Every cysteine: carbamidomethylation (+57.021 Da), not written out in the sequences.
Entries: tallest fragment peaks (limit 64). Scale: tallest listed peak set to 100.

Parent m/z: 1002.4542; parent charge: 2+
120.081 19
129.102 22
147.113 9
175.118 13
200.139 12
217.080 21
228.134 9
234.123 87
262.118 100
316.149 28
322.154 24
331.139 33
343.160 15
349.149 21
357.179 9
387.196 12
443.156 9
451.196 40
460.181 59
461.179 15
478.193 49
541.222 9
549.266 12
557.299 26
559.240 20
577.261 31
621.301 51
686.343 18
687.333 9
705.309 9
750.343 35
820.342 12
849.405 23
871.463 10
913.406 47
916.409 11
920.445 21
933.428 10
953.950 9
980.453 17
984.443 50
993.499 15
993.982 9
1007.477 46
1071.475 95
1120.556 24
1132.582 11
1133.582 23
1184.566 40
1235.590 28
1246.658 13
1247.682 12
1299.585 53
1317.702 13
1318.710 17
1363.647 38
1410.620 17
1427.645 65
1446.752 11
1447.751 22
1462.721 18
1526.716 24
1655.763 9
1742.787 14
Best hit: NFSEVQDLSAYEGIEM[Oxidation]R
Certainty: 99%
Competing matches: none in contention
Modified residues: oxidation on M16 | Elemental formula: C85H130N22O32S | Calculated mass: 2002.8942 Da | Precursor error: -0.2 ppm | Intensity explained: 83% | Bonds covered: 14 of 16 | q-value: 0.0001 | From protein: NADH:ubiquinone oxidoreductase intermediate-associated protein 30 domain-containing protein (AXG93_3658s1030, A0A176VM39) | Species: Marchantia polymorpha | Observed mass: 2002.894 Da | Order not fixed by the main ion series: N1-F2, G13-I14
Peak identities:
- b_2, 262.118
- y_9, 1071.475
- a_2, 234.123
- y_12, 1427.645
- b_4-H2O, 460.181
- y_11, 1299.585
- y_5, 621.301
- y_8, 984.443
- b_4, 478.193
- y_7, 913.406
- y_9-CH4SO, 1007.477
- y_3, 451.196
- y_10, 1184.566
- y_12-CH4SO, 1363.647
- y_6, 750.343
- b_3-H2O, 331.139
- b_5, 577.261
- y_11-CH4SO, 1235.590
- int SEV, 316.149
- y_5-CH4SO, 557.299
- y_13, 1526.716
- y_10-CH4SO, 1120.556
- y_2, 322.154
- y_7-CH4SO, 849.405
- y_8-CH4SO, 920.445
- int SE, 217.080
- b_3, 349.149
- immonium F, 120.081
- y_13-CH4SO, 1462.721
- y_6-CH4SO, 686.343
- y_12-NH3, 1410.620
- int VQD, 343.160
- y_15, 1742.787
- y_1, 175.118
- a_5, 549.266
- y_3-CH4SO, 387.196
- b_7, 820.342
- int VQ-CO, 200.139
- b_8-NH3, 916.409
- b_8, 933.428
- y_14, 1655.763
- int EVQ, 357.179
- int VQ, 228.134

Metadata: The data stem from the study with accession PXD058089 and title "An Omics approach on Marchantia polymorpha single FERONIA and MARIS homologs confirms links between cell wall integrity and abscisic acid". Biological source: Marchantia polymorpha. Experimental condition: run type: fraction series; material: thallus with rhizoids; pooled conditions: Tak-1, Tak-2, Mpfer-1, Mpmri-1; extract: strong cation exchange fractionation; fraction: SCX fraction 6. Digestion protease: trypsin. Fragment spectra were generated by HCD and measured on Q Exactive Plus.